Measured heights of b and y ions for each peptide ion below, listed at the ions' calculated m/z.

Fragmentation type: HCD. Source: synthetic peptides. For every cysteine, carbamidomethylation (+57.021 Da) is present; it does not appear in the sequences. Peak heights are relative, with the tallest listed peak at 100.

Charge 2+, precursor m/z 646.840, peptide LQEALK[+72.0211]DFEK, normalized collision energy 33
x:147.113; intensity:94; ion:y1+
x:242.150; intensity:76; ion:b2+
x:276.155; intensity:9; ion:y2+
x:371.193; intensity:14; ion:b3+
x:423.224; intensity:26; ion:y3+
x:442.230; intensity:8; ion:b4+
x:538.251; intensity:47; ion:y4+
x:738.367; intensity:64; ion:y5+
x:851.451; intensity:43; ion:y6+
x:922.488; intensity:62; ion:y7+
x:1179.589; intensity:100; ion:y9+

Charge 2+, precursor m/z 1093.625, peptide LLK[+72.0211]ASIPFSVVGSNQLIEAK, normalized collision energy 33
x:147.113; intensity:4; ion:y1+
x:218.150; intensity:8; ion:y2+
x:227.175; intensity:9; ion:b2+
x:347.193; intensity:8; ion:y3+
x:427.292; intensity:59; ion:b3+
x:460.277; intensity:8; ion:y4+
x:498.329; intensity:16; ion:b4+
x:573.361; intensity:4; ion:y5+
x:585.361; intensity:13; ion:b5+
x:698.445; intensity:3; ion:b6+
x:701.419; intensity:6; ion:y6+
x:815.462; intensity:8; ion:y7+
x:902.494; intensity:8; ion:y8+
x:959.516; intensity:27; ion:y9+
x:1058.584; intensity:16; ion:y10+
x:1157.652; intensity:8; ion:y11+
x:1244.684; intensity:12; ion:y12+
x:1391.753; intensity:4; ion:y13+
x:1488.806; intensity:100; ion:y14+
x:1601.890; intensity:5; ion:y15+
x:1688.922; intensity:6; ion:y16+
x:1759.959; intensity:5; ion:y17+

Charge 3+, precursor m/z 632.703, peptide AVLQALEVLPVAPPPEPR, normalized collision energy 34
x:171.113; intensity:16; ion:b2+
x:175.119; intensity:47; ion:y1+
x:272.172; intensity:29; ion:y2+
x:284.197; intensity:6; ion:b3+
x:298.164; intensity:21; ion:y5++
x:346.690; intensity:34; ion:y6++
x:412.255; intensity:4; ion:b4+
x:483.293; intensity:9; ion:b5+
x:498.267; intensity:16; ion:y4+
x:595.320; intensity:42; ion:y5+
x:596.377; intensity:6; ion:b6+
x:692.373; intensity:100; ion:y6+
x:725.419; intensity:17; ion:b7+
x:763.410; intensity:40; ion:y7+
x:824.488; intensity:18; ion:b8+
x:862.478; intensity:11; ion:y8+
x:937.572; intensity:8; ion:b9+
x:959.531; intensity:48; ion:y9+

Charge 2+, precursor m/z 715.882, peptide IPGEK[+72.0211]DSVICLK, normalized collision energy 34
x:147.113; intensity:93; ion:y1+
x:211.144; intensity:38; ion:b2+
x:260.197; intensity:57; ion:y2+
x:268.166; intensity:13; ion:b3+
x:397.208; intensity:15; ion:b4+
x:597.324; intensity:9; ion:b5+
x:712.351; intensity:13; ion:b6+
x:799.383; intensity:12; ion:b7+
x:898.452; intensity:100; ion:b8+
x:1011.536; intensity:19; ion:b9+
x:1220.619; intensity:32; ion:y10+

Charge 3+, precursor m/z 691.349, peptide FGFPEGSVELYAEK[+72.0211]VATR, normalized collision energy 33
x:175.119; intensity:22; ion:y1+
x:205.097; intensity:10; ion:b2+
x:276.167; intensity:40; ion:y2+
x:323.698; intensity:6; ion:y5++
x:347.204; intensity:49; ion:y3+
x:352.166; intensity:5; ion:b3+
x:388.219; intensity:3; ion:y6++
x:423.738; intensity:3; ion:y7++
x:446.272; intensity:59; ion:y4+
x:505.269; intensity:4; ion:y8++
x:578.261; intensity:5; ion:b5+
x:635.282; intensity:3; ion:b6+
x:646.388; intensity:51; ion:y5+
x:722.314; intensity:7; ion:b7+
x:775.431; intensity:75; ion:y6+
x:821.383; intensity:9; ion:b8+
x:846.468; intensity:100; ion:y7+
x:860.941; intensity:4; ion:y15++
x:950.425; intensity:26; ion:b9+
x:1009.531; intensity:58; ion:y8+
x:1063.510; intensity:16; ion:b10+
x:1122.615; intensity:15; ion:y9+
x:1226.573; intensity:4; ion:b11+
x:1251.658; intensity:10; ion:y10+
x:1297.610; intensity:3; ion:b12+
x:1350.726; intensity:3; ion:y11+
x:1426.652; intensity:4; ion:b13+
x:1494.780; intensity:5; ion:y13+

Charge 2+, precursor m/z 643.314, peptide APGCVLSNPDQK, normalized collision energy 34
x:147.113; intensity:100; ion:y1+
x:169.097; intensity:34; ion:b2+
x:275.171; intensity:37; ion:y2+
x:487.251; intensity:54; ion:y4+
x:688.326; intensity:59; ion:y6+
x:801.410; intensity:97; ion:y7+
x:900.479; intensity:37; ion:y8+
x:1117.531; intensity:40; ion:y10+

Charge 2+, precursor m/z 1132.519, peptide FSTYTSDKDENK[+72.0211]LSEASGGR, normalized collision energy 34
x:175.119; intensity:33; ion:y1+
x:235.108; intensity:22; ion:b2+
x:376.194; intensity:44; ion:y4+
x:447.231; intensity:82; ion:y5+
x:576.274; intensity:31; ion:y6+
x:663.306; intensity:75; ion:y7+
x:776.390; intensity:53; ion:y8+
x:883.414; intensity:21; ion:y16++
x:976.506; intensity:38; ion:y9+
x:1090.549; intensity:55; ion:y10+
x:1219.591; intensity:76; ion:y11+
x:1334.618; intensity:100; ion:y12+
x:1462.713; intensity:50; ion:y13+
x:1577.740; intensity:26; ion:y14+
x:1664.772; intensity:50; ion:y15+
x:1765.820; intensity:35; ion:y16+